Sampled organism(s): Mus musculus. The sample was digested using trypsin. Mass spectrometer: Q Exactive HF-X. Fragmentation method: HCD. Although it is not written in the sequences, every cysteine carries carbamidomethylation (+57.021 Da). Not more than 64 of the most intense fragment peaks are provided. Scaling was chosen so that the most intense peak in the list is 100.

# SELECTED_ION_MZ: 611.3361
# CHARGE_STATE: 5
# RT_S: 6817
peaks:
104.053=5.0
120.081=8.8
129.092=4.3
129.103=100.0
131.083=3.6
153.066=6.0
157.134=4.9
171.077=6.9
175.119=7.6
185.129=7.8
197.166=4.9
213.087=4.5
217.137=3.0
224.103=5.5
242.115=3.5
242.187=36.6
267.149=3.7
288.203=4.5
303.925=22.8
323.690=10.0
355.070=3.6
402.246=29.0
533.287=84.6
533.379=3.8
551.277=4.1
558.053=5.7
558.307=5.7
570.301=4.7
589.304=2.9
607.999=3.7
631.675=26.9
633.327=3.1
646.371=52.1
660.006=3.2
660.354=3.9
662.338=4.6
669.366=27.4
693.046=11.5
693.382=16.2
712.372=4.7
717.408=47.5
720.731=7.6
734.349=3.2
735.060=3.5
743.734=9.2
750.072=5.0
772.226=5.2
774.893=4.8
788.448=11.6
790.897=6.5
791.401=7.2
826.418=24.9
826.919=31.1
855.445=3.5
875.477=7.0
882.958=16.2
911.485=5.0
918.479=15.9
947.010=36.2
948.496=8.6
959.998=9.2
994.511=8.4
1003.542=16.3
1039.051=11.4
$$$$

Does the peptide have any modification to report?
No modification to report.

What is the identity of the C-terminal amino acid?
The residue is arginine (R).

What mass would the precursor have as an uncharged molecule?
3051.644 Da, calculated as (m/z − 1.00728) × 5.

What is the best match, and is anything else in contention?
1. LKPDIMIVHGDRFDALALATSAALMNIR, 99%

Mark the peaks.
y4 533.287, y5 646.371, y6 717.408, b2 242.187, b17(2+) 947.010, y3 402.246, b18(3+) 669.366, b17(3+) 631.675, b18(2+) 1003.542, b19(3+) iso1 693.382, y7 788.448, b19(3+) 693.046, y5(2+) 323.690, imm(F) 120.081, internal AL 185.129, y1 175.119, y8 875.477, imm(M) 104.053, b16(2+) 911.485, internal AL-CO 157.134, b15(3+) 570.301, y2 288.203, internal PD 213.087, b16(3+) 607.999, y4(2+) 267.149

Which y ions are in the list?
y1, y2, y3, y4, y5, y6, y7 and y8.